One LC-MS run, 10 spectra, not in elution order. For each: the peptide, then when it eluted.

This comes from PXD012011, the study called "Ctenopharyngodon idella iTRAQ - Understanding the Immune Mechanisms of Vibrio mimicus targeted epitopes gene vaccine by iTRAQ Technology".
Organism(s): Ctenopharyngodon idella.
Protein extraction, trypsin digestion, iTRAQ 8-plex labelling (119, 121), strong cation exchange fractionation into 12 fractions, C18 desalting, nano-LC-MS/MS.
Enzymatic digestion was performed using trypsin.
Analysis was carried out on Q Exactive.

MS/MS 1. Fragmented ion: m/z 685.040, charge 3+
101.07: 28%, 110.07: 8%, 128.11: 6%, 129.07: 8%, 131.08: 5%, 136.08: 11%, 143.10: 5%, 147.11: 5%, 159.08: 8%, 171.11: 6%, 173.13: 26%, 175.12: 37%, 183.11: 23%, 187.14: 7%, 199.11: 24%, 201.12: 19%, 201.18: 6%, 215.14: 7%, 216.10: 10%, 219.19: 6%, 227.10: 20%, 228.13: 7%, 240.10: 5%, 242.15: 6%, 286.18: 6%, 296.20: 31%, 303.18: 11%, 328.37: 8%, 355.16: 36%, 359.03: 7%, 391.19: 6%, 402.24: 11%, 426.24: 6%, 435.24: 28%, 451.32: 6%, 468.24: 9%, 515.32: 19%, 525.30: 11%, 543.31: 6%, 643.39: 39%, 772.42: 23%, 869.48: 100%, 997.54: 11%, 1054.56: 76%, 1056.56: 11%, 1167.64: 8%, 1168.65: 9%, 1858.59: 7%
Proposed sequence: VTLASASQQLGGAPEQLVQR
Assignment confidence: almost certain, 99%
Fragment annotation: 175.12 [y(1)], 303.18 [y(2)], 402.24 [y(3)], 515.32 [y(4)], 643.39 [y(5)], 772.42 [y(6)], 869.48 [y(7)], 435.24 [y(7) 2+], 997.54 [y(9)], 1054.56 [y(10)], 1167.64 [y(11)], 201.12 [b(2)], 543.31 [b(6)], 1056.56 [b(11)], 426.24 [y(7)-H2O 2+], 183.11 [b(2)-H2O], 296.20 [b(3)-H2O], 525.30 [b(6)-H2O], 173.13 [a(2)], 129.07 [int GA], 131.08 [int AS-CO], 159.08 [int AS], 171.11 [int LG], 187.14 [int TL-CO], 199.11 [int PE-CO], 215.14 [int TL], 216.10 [int SQ], 227.10 [int PE], 228.13 [int VQ], 242.15 [int QL], 286.18 [int TLA], 355.16 [int PEQ], 101.07 [imm(Q)], 1168.65 [y(11) isotope]
RT (min): 40.4

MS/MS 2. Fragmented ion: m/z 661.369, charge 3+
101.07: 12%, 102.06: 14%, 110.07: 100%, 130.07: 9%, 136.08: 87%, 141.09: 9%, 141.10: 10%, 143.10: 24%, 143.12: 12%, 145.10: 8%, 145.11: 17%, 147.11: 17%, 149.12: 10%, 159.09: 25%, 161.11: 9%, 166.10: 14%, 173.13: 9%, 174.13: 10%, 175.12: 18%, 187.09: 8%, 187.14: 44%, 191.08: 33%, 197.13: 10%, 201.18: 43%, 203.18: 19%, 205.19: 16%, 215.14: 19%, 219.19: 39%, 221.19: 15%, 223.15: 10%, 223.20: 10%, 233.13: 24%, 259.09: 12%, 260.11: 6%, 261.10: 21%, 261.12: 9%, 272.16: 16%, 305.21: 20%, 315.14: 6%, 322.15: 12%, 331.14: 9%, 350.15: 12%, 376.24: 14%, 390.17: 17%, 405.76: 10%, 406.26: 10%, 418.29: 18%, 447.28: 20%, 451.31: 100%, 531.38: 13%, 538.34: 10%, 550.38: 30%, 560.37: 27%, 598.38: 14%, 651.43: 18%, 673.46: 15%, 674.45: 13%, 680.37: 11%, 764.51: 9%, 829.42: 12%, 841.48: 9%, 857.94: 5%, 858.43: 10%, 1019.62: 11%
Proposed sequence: TLGIC[+57.0215]VANPYEITVK[+304.2054]
Assignment confidence: almost certain, 99%
Fragment annotation: 451.31 [y(1)], 550.38 [y(2)], 651.43 [y(3)], 764.51 [y(4)], 447.28 [y(5) 2+], 215.14 [b(2)], 272.16 [b(3)], 829.42 [b(8)], 197.13 [b(2)-H2O], 187.14 [a(2)], 331.14 [int GIC[+57.0215]], 102.06 [imm(E)], 136.08 [imm(Y)], 305.21 [intact tag]
RT (min): 48.9

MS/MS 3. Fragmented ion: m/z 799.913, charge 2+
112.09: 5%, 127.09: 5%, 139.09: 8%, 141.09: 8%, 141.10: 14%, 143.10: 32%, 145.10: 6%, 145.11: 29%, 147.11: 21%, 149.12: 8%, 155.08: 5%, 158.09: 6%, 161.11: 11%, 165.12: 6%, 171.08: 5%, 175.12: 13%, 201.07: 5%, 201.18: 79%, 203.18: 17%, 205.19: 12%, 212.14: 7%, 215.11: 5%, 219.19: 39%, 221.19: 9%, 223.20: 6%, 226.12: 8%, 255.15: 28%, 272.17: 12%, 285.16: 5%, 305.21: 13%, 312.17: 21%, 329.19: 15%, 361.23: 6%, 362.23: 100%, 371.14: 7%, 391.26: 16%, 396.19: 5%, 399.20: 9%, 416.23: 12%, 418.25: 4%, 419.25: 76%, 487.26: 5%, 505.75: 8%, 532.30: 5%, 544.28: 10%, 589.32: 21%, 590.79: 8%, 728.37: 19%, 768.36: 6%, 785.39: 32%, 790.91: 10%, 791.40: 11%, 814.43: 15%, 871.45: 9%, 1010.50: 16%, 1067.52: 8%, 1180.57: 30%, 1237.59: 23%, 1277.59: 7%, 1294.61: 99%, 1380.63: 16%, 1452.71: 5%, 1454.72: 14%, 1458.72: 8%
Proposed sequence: [+304.2054]-GGP[+15.9949]GPQGPSGASGPR
Assignment confidence: highly likely, 90%
Fragment annotation: 175.12 [y(1)], 272.17 [y(2)], 329.19 [y(3)], 416.23 [y(4)], 487.26 [y(5)], 544.28 [y(6)], 728.37 [y(8)], 785.39 [y(9)], 1010.50 [y(11)], 505.75 [y(11) 2+], 1067.52 [y(12)], 1180.57 [y(13)], 590.79 [y(13) 2+], 1237.59 [y(14)], 362.23 [b(1)], 419.25 [b(2)], 532.30 [b(3)], 589.32 [b(4)], 814.43 [b(6)], 871.45 [b(7)], 158.09 [y(1)-NH3], 255.15 [y(2)-NH3], 312.17 [y(3)-NH3], 399.20 [y(4)-NH3], 768.36 [y(9)-NH3], 391.26 [a(2)], 790.91 [p-H2O 2+], 791.40 [p-NH3 2+], 127.09 [int GP-CO], 155.08 [int GP], 171.08 [int GP[+15.9949]], 226.12 [int PQ], 396.19 [int P[+15.9949]GPQ], 112.09 [imm(R-NH3)], 305.21 [intact tag]
RT (min): 10.8

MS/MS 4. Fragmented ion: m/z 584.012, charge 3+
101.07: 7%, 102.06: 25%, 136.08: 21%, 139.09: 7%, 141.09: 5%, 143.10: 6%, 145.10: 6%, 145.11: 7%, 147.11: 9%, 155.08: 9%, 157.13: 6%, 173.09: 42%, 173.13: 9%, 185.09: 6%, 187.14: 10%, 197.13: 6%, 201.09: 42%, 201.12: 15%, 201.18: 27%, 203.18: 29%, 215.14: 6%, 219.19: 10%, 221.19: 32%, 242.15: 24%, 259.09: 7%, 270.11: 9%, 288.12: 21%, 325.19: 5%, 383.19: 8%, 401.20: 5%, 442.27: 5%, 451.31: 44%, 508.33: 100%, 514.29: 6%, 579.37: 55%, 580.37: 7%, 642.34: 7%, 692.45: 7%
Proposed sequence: AESLLQLTTTLAGK[+304.2054]
Assignment confidence: almost certain, 99%
Fragment annotation: 451.31 [y(1)], 508.33 [y(2)], 579.37 [y(3)], 692.45 [y(4)], 201.09 [b(2)], 288.12 [b(3)], 401.20 [b(4)], 514.29 [b(5)], 642.34 [b(6)], 270.11 [b(3)-H2O], 383.19 [b(4)-H2O], 173.09 [a(2)], 173.13 [int SL-CO], 187.14 [int LT-CO], 197.13 [int LT-H2O], 201.12 [int SL], 215.14 [int LT], 242.15 [int LQ], 101.07 [imm(Q)], 102.06 [imm(E)]
RT (min): 55.8

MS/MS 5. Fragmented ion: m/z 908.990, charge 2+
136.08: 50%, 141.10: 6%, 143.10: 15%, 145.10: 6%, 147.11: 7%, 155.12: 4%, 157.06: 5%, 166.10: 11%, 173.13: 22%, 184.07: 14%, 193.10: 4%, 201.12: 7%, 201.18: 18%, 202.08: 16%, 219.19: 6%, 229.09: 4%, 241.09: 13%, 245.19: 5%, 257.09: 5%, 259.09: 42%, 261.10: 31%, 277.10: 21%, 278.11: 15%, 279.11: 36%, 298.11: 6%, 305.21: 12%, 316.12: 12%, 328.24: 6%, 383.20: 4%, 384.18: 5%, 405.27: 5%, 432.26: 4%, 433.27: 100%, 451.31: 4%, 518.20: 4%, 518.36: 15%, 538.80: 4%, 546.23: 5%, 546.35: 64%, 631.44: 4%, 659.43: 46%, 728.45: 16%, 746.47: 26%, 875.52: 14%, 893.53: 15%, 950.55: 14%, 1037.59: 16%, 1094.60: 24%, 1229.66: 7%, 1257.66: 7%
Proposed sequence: [+304.2054]-QILSFGSGYGGNSLL
Assignment confidence: almost certain, 99%
Fragment annotation: 245.19 [y(2)], 433.27 [b(1)], 546.35 [b(2)], 659.43 [b(3)], 746.47 [b(4)], 893.53 [b(5)], 950.55 [b(6)], 1037.59 [b(7)], 1094.60 [b(8)], 1257.66 [b(9)], 728.45 [b(4)-H2O], 875.52 [b(5)-H2O], 405.27 [a(1)], 518.36 [a(2)], 631.44 [a(3)], 173.13 [int LS-CO], 184.07 [int NS-H2O], 201.12 [int LS], 202.08 [int NS], 229.09 [int GGN], 278.11 [int GYG], 316.12 [int GGNS], 136.08 [imm(Y)]
RT (min): 56.4

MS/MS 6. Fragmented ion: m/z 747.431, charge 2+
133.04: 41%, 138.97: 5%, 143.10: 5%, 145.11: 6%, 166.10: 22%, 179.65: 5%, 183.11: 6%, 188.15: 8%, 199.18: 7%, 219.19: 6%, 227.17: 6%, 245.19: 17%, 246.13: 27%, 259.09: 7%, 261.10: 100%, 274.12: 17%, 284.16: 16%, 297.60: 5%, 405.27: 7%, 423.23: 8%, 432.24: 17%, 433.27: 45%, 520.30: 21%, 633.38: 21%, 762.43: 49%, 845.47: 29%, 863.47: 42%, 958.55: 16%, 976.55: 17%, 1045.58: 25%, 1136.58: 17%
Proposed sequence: [+304.2054]-QSLETIC[+57.0215]LLL
Assignment confidence: almost certain, 99%
Fragment annotation: 245.19 [y(2)], 433.27 [b(1)], 520.30 [b(2)], 633.38 [b(3)], 762.43 [b(4)], 863.47 [b(5)], 976.55 [b(6)], 1136.58 [b(7)], 227.17 [y(2)-H2O], 958.55 [b(6)-H2O], 405.27 [a(1)], 246.13 [int IC[+57.0215]-CO], 274.12 [int IC[+57.0215]], 133.04 [imm(C(cam))]
RT (min): 57.3

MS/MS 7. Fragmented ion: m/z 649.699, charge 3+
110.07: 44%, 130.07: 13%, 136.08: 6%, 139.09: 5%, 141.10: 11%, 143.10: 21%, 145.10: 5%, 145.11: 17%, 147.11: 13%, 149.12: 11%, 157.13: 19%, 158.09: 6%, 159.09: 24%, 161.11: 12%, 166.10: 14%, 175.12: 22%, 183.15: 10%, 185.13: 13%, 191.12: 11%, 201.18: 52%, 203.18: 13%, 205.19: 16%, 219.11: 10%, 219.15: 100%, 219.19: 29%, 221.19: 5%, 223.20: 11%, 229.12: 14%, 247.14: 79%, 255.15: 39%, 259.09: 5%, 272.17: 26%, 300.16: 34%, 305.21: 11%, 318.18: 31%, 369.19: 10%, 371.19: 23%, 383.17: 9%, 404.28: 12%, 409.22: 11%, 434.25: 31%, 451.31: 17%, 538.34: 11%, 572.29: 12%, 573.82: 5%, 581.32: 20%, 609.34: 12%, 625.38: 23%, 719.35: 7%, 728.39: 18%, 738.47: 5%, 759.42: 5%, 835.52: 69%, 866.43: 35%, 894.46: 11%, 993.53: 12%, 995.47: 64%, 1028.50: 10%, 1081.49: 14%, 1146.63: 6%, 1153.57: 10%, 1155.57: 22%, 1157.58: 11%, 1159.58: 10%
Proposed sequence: VFAIDALASSHPLSSK[+304.2054]
Assignment confidence: almost certain, 99%
Fragment annotation: 451.31 [y(1)], 538.34 [y(2)], 625.38 [y(3)], 738.47 [y(4)], 835.52 [y(5)], 1146.63 [y(8)], 573.82 [y(8) 2+], 609.34 [y(9) 2+], 247.14 [b(2)], 318.18 [b(3)], 219.15 [a(2)], 300.16 [int AID], 371.19 [int AIDA], 383.17 [int ASSH], 110.07 [imm(H)], 305.21 [intact tag]
RT (min): 40.8

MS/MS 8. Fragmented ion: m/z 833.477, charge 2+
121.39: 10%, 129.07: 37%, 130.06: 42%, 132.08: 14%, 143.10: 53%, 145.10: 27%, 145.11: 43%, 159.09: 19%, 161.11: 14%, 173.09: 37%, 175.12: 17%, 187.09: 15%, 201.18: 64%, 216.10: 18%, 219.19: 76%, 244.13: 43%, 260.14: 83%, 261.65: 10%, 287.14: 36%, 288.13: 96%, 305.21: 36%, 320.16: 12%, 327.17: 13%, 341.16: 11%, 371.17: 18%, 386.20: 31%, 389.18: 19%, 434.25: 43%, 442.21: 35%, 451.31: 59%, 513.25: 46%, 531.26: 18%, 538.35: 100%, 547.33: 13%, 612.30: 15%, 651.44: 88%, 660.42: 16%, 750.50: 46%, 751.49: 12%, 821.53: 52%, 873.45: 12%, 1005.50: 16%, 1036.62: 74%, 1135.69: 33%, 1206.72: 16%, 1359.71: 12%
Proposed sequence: TWTAAVSQAVISK[+304.2054]
Assignment confidence: almost certain, 99%
Fragment annotation: 451.31 [y(1)], 538.35 [y(2)], 651.44 [y(3)], 750.50 [y(4)], 821.53 [y(5)], 1036.62 [y(7)], 1135.69 [y(8)], 1206.72 [y(9)], 288.13 [b(2)], 389.18 [b(3)], 531.26 [b(5)], 371.17 [b(3)-H2O], 442.21 [b(4)-H2O], 513.25 [b(5)-H2O], 612.30 [b(6)-H2O], 260.14 [a(2)], 173.09 [int TA], 216.10 [int SQ], 244.13 [int TAA], 287.14 [int SQA], 386.20 [int AVSQ], 159.09 [imm(W)], 305.21 [intact tag]
RT (min): 37.5

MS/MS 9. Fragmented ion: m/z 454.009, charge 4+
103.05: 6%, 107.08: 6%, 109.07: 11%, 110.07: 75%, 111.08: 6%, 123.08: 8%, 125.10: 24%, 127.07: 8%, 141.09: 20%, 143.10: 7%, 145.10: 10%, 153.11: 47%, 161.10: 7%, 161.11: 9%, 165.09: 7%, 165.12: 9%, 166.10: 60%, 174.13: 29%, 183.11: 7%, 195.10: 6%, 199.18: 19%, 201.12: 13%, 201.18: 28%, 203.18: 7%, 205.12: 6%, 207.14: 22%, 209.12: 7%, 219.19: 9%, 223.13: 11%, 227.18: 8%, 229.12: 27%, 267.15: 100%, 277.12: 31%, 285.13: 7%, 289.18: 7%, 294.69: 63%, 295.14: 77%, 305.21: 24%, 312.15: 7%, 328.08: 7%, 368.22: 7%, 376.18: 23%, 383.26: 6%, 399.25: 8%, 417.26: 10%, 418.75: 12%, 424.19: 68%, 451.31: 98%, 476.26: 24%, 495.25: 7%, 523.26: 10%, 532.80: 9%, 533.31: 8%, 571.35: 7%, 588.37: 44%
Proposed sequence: FFEVILIDTFHK[+304.2054]
Assignment confidence: almost certain, 99%
Fragment annotation: 451.31 [y(1)], 588.37 [y(2)], 294.69 [y(2) 2+], 368.22 [y(3) 2+], 418.75 [y(4) 2+], 476.26 [y(5) 2+], 532.80 [y(6) 2+], 295.14 [b(2)], 424.19 [b(3)], 523.26 [b(4)], 571.35 [y(2)-NH3], 267.15 [a(2)], 495.25 [a(4)], 199.18 [int IL-CO], 201.12 [int EV-CO], 227.18 [int IL], 229.12 [int EV], 277.12 [int FE], 285.13 [int FH], 376.18 [int FEV], 110.07 [imm(H)], 305.21 [intact tag]
RT (min): 56.1

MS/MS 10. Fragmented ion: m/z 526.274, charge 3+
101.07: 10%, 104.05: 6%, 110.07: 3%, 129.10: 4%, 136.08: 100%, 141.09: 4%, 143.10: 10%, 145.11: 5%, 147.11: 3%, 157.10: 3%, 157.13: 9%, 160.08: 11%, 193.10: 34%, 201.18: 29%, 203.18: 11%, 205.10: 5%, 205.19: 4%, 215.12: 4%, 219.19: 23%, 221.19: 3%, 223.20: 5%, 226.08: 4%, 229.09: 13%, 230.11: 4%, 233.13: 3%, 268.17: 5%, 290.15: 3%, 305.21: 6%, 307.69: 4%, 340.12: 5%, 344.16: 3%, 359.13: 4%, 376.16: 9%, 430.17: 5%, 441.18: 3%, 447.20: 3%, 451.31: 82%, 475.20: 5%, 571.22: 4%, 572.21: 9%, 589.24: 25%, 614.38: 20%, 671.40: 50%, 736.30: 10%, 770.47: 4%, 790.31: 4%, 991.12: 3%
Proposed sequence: MTQNNFAVGYK[+304.2054]
Assignment confidence: almost certain, 99%
Fragment annotation: 451.31 [y(1)], 614.38 [y(2)], 307.69 [y(2) 2+], 671.40 [y(3)], 770.47 [y(4)], 475.20 [b(4)], 589.24 [b(5)], 736.30 [b(6)], 571.22 [b(5)-H2O], 572.21 [b(5)-NH3], 790.31 [b(7)-NH3], 205.10 [a(2)], 447.20 [a(4)], 129.10 [int VG-CO], 157.10 [int VG], 229.09 [int NN], 230.11 [int TQ], 344.16 [int TQN], 376.16 [int NNF], 101.07 [imm(Q)], 104.05 [imm(M)], 136.08 [imm(Y)]
RT (min): 19.7